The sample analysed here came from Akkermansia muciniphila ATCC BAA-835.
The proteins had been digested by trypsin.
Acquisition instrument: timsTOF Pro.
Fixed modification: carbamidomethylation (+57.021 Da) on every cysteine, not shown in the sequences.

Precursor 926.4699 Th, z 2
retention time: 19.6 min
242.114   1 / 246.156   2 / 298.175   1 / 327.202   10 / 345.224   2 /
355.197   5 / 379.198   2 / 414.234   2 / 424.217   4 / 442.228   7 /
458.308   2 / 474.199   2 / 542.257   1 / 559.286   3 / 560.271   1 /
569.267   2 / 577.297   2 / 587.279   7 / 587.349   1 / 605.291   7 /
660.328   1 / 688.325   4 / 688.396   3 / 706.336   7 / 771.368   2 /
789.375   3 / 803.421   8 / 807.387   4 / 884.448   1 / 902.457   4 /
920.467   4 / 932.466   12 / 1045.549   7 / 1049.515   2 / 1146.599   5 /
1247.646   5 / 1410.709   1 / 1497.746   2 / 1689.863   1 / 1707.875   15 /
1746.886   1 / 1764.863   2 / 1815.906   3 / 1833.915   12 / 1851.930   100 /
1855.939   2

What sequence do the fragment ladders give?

At charge 2+, a precursor m/z of 926.4699 gives a neutral mass of 1850.925 Da.

y series, C-terminal end first, starting from the mass of water plus a proton (19.018):
y2 246.156: +227.138 = a gap consistent with A + R, or L/I + N, or Q + V
y3 345.224: +99.068 = V
y4 458.308: +113.084 = L/I
y5 587.349: +129.041 = E
y6 688.396: +101.047 = T
y7 803.421: +115.025 = D
y8 932.466: +129.045 = E
y9 1045.549: +113.083 = L/I
y10 1146.599: +101.050 = T
y11 1247.646: +101.047 = T
y12 1410.709: +163.063 = Y
y13 1497.746: +87.037 = S
y15 1707.875: +210.129 = a gap consistent with L/I + P
Last y -> MH+ (whole peptide): 144.06 = a gap consistent with G + S

b fragments, read from the N-terminus, starting with one proton (1.007):
b? 242.114: +241.107 = unidentified residues
b? 355.197: +113.083 = L/I
b? 442.228: +87.031 = S
b? 605.291: +163.063 = Y
b? 706.336: +101.045 = T
b? 807.387: +101.051 = T
b? 920.467: +113.080 = L/I
b? 1049.515: +129.048 = E

b 242.114 plus y 1707.875 differs from the neutral mass plus two protons by 97.05 = P

The steps fix [gap 144.06]PLSYTTLEDTELV[gap 227.138], where a mass stands for residues that they leave open. L stands for leucine or isoleucine, which have the same mass.

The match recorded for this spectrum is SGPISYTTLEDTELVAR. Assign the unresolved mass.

SG accounts for the 144.06 gap (calc. 144.053).
AR accounts for the 227.138 gap (calc. 227.138).
Its calculated mass is 1850.926 Da, and the precursor gives 1850.925.

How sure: 99%
Annotated peaks: 246.156 y_2 | 345.224 y_3 | 458.308 y_4 | 587.349 y_5 | 688.396 y_6 | 803.421 y_7 | 932.466 y_8 | 1045.549 y_9 | 1146.599 y_10 | 1247.646 y_11 | 1410.709 y_12 | 1497.746 y_13 | 1707.875 y_15 | 242.114 b_3 | 355.197 b_4 | 442.228 b_5 | 605.291 b_6 | 706.336 b_7 | 807.387 b_8 | 920.467 b_9 | 1049.515 b_10 | 1689.863 y_15-18 | 1746.886 y_16-18 | 424.217 b_5-18 | 587.279 b_6-18 | 688.325 b_7-18 | 789.375 b_8-18 | 902.457 b_9-18 | 327.202 a_4 | 414.234 a_5 | 577.297 a_6 | 1851.930 parent | 298.175 int(PIS)